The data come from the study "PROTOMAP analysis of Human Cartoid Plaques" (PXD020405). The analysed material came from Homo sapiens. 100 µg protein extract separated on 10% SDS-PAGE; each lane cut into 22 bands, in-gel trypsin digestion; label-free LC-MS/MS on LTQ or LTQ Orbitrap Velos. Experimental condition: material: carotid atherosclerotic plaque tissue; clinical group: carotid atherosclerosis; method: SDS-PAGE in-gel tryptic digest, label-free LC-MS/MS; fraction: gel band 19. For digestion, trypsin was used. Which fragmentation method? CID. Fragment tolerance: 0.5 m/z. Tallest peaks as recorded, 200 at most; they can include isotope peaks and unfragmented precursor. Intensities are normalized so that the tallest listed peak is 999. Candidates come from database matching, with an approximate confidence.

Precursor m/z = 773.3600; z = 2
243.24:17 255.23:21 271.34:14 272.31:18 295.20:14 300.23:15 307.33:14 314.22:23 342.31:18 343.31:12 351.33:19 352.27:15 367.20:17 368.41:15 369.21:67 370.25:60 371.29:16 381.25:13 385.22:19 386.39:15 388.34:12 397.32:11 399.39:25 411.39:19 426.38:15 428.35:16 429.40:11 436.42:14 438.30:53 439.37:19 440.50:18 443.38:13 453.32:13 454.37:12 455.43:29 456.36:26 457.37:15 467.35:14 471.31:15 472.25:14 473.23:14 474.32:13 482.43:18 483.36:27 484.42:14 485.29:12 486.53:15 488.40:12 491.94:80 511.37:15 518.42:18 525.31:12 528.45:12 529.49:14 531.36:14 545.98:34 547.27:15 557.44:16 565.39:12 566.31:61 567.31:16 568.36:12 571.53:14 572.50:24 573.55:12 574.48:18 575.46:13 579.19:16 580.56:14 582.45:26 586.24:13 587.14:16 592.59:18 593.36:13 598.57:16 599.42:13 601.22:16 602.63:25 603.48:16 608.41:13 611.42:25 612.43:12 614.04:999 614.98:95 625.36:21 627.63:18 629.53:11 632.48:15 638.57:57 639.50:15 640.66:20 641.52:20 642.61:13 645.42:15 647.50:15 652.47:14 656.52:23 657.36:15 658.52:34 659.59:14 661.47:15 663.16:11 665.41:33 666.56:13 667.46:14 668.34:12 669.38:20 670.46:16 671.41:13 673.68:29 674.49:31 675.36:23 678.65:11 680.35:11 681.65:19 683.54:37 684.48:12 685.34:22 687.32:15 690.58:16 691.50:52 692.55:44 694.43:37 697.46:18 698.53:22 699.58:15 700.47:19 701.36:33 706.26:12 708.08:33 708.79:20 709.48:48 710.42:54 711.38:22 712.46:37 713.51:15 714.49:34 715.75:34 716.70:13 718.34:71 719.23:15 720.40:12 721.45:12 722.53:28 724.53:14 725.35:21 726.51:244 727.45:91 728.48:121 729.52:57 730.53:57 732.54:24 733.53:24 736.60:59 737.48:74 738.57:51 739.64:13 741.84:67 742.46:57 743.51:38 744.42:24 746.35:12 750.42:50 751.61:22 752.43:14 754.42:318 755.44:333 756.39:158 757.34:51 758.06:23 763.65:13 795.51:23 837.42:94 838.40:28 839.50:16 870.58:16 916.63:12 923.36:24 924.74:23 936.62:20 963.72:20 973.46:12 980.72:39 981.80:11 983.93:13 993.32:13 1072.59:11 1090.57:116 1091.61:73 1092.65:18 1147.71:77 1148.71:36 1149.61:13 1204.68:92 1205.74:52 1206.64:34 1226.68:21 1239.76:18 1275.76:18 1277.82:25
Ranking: {"AGAAAGGPGVS[+27.9949]GVC[+57.0215]VC[+57.0215]K": "80%", "anything else": "20%"}
Assignments: 314.22 [a5] | 399.39 [b6] | 438.30 [b7-H2O] | 439.37 [b7-H2O iso1] | 566.31 [y4] | 567.31 [y4 iso1] | 665.41 [y5] | 666.56 [y5 iso1] | 691.50 [b10-H2O] | 722.53 [y6] | 837.42 [y7] | 838.40 [y7 iso1] | 1090.57 [y10] | 1091.61 [y10 iso1] | 1204.68 [y12] | 1205.74 [y12 iso1]